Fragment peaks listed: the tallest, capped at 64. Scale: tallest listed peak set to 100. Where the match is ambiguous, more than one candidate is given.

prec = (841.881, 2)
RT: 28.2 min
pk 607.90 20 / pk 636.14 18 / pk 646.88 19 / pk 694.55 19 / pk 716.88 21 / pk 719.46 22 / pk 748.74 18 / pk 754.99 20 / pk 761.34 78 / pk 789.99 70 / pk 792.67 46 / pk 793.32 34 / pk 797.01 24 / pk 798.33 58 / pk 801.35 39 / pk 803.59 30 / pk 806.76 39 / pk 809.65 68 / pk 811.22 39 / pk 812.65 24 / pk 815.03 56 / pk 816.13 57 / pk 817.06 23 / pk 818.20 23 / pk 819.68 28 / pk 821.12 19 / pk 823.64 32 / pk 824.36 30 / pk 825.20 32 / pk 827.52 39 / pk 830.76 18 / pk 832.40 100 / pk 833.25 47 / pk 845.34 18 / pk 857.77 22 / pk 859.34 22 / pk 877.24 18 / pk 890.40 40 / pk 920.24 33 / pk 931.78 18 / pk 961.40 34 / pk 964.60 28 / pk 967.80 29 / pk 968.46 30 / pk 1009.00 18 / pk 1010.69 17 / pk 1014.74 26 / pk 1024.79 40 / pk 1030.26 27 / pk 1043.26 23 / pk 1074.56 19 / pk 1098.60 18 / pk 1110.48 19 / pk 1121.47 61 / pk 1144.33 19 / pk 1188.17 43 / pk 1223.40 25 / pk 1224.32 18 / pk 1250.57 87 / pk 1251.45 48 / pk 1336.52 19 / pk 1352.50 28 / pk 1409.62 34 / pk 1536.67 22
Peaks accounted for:
761.34	y7
890.40	y8
961.40	y9
1121.47	y10
1250.57	y11
793.32	b7
1223.40	b11
1352.50	b12
1536.67	b14
1224.32	b11 iso1
1251.45	y11 iso1
Putative peptide: GYLVEC(+57.02)AEN(+0.98)GEEALK
Match confidence: strong
Modified residues: carbamidomethylation on C6 and deamidation on N9
Theoretical neutral mass: 1681.7505 Da
Share of listed intensity explained: 22%
Backbone bonds with an ion: 8 of 14
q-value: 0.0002
Order not shown by the fragments: G1-V4, N9-E11, A13-L14

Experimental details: The sample originates from Eubacterium limosum. Recorded for this sample: strain: ATCC 8486; genome: CP019962.1; material: cells; treatment: gamma-butyrobetaine as growth substrate; dose: 50 mM; medium: defined anaerobic low salt medium. Protein digestion was performed with trypsin. Acquisition was done on Orbitrap Fusion. Expect fragment mass errors of up to 0.5 m/z.